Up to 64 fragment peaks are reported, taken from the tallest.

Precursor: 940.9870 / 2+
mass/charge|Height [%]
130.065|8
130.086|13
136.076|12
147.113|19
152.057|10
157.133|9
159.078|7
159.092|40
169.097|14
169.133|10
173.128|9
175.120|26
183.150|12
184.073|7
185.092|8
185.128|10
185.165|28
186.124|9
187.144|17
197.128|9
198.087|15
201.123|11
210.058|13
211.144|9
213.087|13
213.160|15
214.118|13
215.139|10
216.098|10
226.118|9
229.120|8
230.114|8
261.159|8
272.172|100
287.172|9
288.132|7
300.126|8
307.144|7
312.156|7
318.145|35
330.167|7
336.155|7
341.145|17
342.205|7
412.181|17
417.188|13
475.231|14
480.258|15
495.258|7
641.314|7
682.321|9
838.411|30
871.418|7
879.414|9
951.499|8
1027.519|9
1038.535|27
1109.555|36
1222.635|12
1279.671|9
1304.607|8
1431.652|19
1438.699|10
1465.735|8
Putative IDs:
  LVETSEIASIGVSDFSAR (99%)
Modifications: none
Molecular formula: C81H133N21O30
Theoretical neutral mass: 1879.9527 Da
Bond coverage: 11 of 17
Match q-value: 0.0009
Organism: Caenorhabditis elegans
Peaks accounted for:
y1	175.120
a2	185.165
b2	213.160
int(VET-H2O)	312.156
int(VET)	330.167
b3	342.205
y4	480.258
b6-H2O	641.314
y6	682.321
y8	838.411
y9	951.499
y10	1038.535
y11	1109.555
y12	1222.635
y14	1438.699

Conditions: Species listed for the study: Caenorhabditis elegans and Homo sapiens. Digestion: trypsin. Instrument: Q Exactive HF, HCD.